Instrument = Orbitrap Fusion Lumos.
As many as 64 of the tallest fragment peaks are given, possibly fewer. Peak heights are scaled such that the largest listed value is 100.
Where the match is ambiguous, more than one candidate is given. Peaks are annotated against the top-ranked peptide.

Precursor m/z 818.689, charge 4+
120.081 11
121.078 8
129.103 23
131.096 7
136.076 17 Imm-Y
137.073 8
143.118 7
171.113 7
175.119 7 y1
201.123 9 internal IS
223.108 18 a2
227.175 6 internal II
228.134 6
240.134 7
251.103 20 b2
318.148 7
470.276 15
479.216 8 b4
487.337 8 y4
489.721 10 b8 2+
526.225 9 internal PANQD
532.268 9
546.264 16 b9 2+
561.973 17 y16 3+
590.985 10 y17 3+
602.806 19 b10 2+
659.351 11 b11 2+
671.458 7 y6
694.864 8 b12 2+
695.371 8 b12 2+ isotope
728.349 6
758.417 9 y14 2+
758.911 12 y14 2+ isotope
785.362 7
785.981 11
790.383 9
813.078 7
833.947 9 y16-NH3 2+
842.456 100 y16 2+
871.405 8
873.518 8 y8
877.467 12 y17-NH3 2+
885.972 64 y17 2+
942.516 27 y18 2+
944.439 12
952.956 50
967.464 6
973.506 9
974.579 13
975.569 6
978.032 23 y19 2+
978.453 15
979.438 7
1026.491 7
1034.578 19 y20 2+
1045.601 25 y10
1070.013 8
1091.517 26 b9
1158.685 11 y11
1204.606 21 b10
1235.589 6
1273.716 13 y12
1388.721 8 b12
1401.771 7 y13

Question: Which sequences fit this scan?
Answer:
1) SYVEKPNC[Carbamidomethyl]IILAISPANQDIATSDAIKLAR | 0.99

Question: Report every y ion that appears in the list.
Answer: y1, y4, y6, y8, y10, y11, y12, y13, y14, y16, y17, y18, y19 and y20.

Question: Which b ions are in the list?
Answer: b2, b4, b8, b9, b10, b11 and b12.

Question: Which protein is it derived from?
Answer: Phragmoplastin DRP1C (DRP1C, Q8LF21), residues 169 to 198.